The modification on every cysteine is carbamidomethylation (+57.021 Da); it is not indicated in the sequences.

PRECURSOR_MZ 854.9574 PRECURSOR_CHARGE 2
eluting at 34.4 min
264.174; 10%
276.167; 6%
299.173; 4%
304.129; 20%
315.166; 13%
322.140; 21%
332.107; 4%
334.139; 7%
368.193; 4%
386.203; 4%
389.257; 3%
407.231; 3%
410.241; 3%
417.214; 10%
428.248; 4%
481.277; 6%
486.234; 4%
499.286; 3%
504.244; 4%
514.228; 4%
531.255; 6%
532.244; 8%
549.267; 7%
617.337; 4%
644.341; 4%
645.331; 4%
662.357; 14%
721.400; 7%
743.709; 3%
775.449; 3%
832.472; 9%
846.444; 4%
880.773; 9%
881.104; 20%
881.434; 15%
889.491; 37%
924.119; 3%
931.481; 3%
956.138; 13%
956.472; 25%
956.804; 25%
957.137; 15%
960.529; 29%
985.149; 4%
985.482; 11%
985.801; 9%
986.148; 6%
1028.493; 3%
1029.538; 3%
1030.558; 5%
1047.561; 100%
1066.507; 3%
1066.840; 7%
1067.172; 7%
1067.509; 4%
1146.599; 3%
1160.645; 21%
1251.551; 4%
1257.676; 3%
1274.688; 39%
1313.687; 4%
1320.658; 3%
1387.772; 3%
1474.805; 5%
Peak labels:
276.167	y2 +TR
775.449	y6
832.472	y7 +G
889.491	y8 +G
960.529	y9 +A
1160.645	y11 +IS
1274.688	y12 +N
1387.772	y13 +I
1474.805	y14 +S
322.140	b3 +AYS
549.267	b5 +IN
662.357	b6 +I
1320.658	b13
304.129	b3-H2O
417.214	b4-H2O
531.255	b5-H2O
532.244	b5-NH3
644.341	b6-H2O
1029.538	b11-H2O
846.444	precursor-NH3^2+
299.173	AGGL internal
315.166	SIN internal
386.203	NISA internal
428.248	SINI internal
Possible peptides: {"AYSINISAGGLCLLTR": "possible", "AYSINLSAGGLCLLTR": "possible"}
Mass alone cannot separate the I and L versions.
Neutral mass: 1707.900 Da

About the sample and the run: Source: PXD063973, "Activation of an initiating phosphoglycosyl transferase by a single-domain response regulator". The analysed material came from Myxococcus xanthus DK 1622. Protease used: trypsin. Mass spectrometer: Orbitrap Exploris 480. Fragmentation method: HCD.